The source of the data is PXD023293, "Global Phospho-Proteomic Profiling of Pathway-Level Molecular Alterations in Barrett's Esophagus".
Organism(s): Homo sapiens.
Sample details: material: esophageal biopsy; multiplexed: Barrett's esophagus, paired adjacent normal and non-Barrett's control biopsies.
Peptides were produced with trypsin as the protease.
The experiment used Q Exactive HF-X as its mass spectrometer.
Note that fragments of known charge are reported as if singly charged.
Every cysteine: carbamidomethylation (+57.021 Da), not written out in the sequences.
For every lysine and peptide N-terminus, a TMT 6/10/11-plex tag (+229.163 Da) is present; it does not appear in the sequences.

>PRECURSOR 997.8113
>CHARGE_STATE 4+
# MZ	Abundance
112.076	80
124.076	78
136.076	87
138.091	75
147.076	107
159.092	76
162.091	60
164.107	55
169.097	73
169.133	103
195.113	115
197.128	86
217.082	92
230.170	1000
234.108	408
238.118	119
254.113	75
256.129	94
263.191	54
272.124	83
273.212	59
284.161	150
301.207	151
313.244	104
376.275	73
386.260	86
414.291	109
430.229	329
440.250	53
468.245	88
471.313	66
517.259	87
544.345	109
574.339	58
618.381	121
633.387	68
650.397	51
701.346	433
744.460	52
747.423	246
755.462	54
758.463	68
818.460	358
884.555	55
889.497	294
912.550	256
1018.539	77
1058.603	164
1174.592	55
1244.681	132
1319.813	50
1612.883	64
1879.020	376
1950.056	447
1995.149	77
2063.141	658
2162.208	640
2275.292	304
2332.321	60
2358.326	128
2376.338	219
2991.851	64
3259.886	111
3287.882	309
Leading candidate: ALGFEAAESSLTKDALVLTPASLWKPSSPVSQ, probability 99%
Elemental formula: C173[13C]12H298N39[15N]3O54
Monoisotopic mass: 3987.2177 Da
Error: -0.4 ppm
Cleavages seen: 21 of 31
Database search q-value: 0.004
From protein: BPI fold-containing family B member 1 (BPIFB1, Q8TDL5)
Observed mass: 3987.216 Da
Order taken from the database: S9-D14, P20-L23, P26-S27, P29-V30
Interpreted peaks:
- 147.076: y1
- 159.092: immonium W
- 169.097: int(PA)
- 169.133: int(PV-CO)
- 197.128: int(PV)
- 217.082: y2-NH3
- 230.170: whole tag
- 234.108: y2
- 238.118: int(PAS-H2O)
- 254.113: int(EAA-H2O)
- 256.129: int(PAS)
- 272.124: int(EAA)
- 273.212: a1
- 284.161: int(SPV)
- 301.207: b1
- 414.291: b2
- 430.229: y4
- 468.245: int(PSSPV)
- 471.313: b3
- 517.259: y5
- 544.345: int(WK)
- 574.339: int(TKD)
- 618.381: b4
- 701.346: y7
- 744.460: int(SLWK)
- 747.423: b5
- 818.460: b6
- 889.497: b7
- 912.550: int(PASLWK)
- 1018.539: b8
- 1058.603: y8
- 1174.592: b10-H2O
- 1244.681: y9
- 1612.883: y13
- 1879.020: b14
- 1950.056: b15
- 2063.141: b16
- 2162.208: b17
- 2275.292: b18
- 2358.326: b19-H2O
- 2376.338: b19
- 3259.886: a25
- 3287.882: b25